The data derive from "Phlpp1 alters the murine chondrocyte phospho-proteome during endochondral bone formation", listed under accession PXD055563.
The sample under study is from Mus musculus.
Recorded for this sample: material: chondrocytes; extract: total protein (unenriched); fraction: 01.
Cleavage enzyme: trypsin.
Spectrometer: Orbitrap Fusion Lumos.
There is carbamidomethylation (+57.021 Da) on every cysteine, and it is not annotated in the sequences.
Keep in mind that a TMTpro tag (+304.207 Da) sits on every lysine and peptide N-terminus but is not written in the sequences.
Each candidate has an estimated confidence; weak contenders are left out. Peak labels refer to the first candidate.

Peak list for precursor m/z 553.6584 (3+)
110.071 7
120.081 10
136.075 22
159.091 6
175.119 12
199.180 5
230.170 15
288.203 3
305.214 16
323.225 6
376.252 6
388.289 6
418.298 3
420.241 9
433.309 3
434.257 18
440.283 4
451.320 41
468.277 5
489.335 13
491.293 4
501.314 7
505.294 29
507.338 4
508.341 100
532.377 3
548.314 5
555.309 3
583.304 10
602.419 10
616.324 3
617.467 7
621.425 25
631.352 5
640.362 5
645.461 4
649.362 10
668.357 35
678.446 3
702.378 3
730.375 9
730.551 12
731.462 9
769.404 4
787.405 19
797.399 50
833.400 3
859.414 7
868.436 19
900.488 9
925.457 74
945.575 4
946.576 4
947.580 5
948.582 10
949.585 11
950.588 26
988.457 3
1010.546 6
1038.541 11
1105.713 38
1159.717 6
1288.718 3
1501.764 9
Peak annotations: 136.075 is imm Y, 305.214 is tag ion, 433.309 is y1-H2O, 434.257 is b1, 451.320 is y1, 505.294 is b2, 508.341 is y2, 621.425 is y3, 640.362 is a3, 668.357 is b3, 769.404 is a4, 797.399 is b4, 868.436 is b5, 925.457 is b6, 1010.546 is a7, 1038.541 is b7
Proposed sequence: EAYEAGLIGK (firm)
Modifications: only the fixed ones
Formula: C63[13C]14H125N13[15N]4O22
Theoretical neutral mass: 1657.9536 Da
Precursor error: -0.1 ppm
From protein: NADH dehydrogenase [ubiquinone] flavoprotein 1, mitochondrial (Ndufv1, Q91YT0)
Precursor neutral mass: 1657.953 Da